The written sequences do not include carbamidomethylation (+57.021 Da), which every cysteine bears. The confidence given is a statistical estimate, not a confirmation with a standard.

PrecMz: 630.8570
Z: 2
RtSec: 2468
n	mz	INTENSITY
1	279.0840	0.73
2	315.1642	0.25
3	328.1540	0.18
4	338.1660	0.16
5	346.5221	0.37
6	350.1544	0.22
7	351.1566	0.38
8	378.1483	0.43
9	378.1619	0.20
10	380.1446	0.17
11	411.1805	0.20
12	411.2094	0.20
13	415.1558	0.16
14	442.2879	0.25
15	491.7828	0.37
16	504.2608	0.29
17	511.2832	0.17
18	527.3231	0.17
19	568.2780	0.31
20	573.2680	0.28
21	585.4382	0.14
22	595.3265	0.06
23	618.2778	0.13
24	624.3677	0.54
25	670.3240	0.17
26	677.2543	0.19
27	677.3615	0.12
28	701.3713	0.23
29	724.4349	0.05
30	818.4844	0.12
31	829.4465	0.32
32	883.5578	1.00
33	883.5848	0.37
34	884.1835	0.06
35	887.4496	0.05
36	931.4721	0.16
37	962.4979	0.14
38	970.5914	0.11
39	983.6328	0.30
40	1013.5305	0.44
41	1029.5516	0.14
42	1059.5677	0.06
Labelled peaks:
883.56: y_8
442.29: y_8^2+
279.08: b_2
378.15: b_3
701.37: b_6
350.15: a_3
624.37: PLLATQ internal
Top hit: M(ox)MVPLLATQLK - 0.60; or MM(ox)VPLLATQLK - 0.30
Too few site-determining ions to place the modification firmly.
From protein: DUF945 domain-containing protein (BruAb1_0769, Q57DZ7); Measured neutral mass: 1259.699 Da

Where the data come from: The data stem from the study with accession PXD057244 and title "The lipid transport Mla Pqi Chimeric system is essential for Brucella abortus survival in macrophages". In terms of species, the sample is from Brucella abortus. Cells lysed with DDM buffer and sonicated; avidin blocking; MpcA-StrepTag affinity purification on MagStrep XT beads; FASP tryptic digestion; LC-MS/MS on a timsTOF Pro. Recorded for this sample: material: cell lysate; extract: Strep-tag affinity pull-down of MpcA (MagStrep XT beads). Protein cleavage by trypsin. Instrument = timsTOF Pro.